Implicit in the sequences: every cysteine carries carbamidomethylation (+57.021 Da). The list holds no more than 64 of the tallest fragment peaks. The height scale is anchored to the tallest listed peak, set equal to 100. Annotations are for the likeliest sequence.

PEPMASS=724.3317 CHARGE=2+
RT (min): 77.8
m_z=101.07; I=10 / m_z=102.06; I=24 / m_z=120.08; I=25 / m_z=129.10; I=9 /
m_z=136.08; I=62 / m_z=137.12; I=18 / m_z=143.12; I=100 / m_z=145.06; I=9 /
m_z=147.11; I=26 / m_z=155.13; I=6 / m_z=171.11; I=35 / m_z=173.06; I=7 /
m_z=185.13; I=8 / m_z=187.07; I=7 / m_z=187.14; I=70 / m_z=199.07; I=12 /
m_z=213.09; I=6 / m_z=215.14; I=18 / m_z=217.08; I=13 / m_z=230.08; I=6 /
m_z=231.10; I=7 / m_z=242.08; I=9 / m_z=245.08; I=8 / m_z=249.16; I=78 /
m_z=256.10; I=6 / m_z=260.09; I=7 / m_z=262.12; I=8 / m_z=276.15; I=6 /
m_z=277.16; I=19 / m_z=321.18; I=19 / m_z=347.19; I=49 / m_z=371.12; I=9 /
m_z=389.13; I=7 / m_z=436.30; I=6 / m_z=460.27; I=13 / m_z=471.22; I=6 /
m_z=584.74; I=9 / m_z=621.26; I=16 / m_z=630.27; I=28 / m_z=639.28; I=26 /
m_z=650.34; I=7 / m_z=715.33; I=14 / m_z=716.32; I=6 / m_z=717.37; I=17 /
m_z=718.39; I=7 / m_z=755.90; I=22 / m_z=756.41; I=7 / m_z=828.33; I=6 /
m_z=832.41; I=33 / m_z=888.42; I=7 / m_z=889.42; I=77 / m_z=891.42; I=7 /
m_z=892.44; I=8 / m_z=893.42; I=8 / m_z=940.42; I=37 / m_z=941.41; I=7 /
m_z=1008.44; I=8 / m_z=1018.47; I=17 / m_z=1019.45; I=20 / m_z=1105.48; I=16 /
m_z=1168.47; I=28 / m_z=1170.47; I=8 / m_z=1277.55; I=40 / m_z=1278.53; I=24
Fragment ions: y1 +K at 147.11, y2 +E at 276.15, y3 +A at 347.19, y4 +I at 460.27, y7 +GAE at 717.37, y8 +D at 832.41, y9 +G at 889.42, y10 +E at 1018.47, y11 +S at 1105.48, y13 +N[+0.9840]G at 1277.55, y13(2+) at 639.28, b2 +GI at 171.11, y1-H2O at 129.10, y13-H2O(2+) at 630.27, a2 at 143.12, parent-H2O(2+) at 715.33, internal GS at 145.06, internal N[+0.9840]G at 173.06, internal IA at 185.13, internal EG at 187.07, internal SE-H2O at 199.07, internal SE at 217.08, internal GDG at 230.08, internal N[+0.9840]GS-H2O at 242.08, internal N[+0.9840]GS at 260.09, internal N[+0.9840]GSE at 389.13, imm. E at 102.06
Call: GIN[+0.9840]GSEGDGAEIAEK, 99%
Mods: deamidation on N3 | Bonds covered: 10 of 14 | Protein's organism: Homo sapiens | Measured neutral mass: 1446.649 Da | Stretches of unproven order: G1-I2, N3-G4, G9-E11

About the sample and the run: The sample is from Homo sapiens. Conditions of this sample: material: prostate tissue (FFPE); method: Super-SILAC spike-in, Q Exactive; extract: whole cell protein extract, FASP, SAX fractionated. The protein sample was treated with trypsin for digestion. Dissociation method: HCD.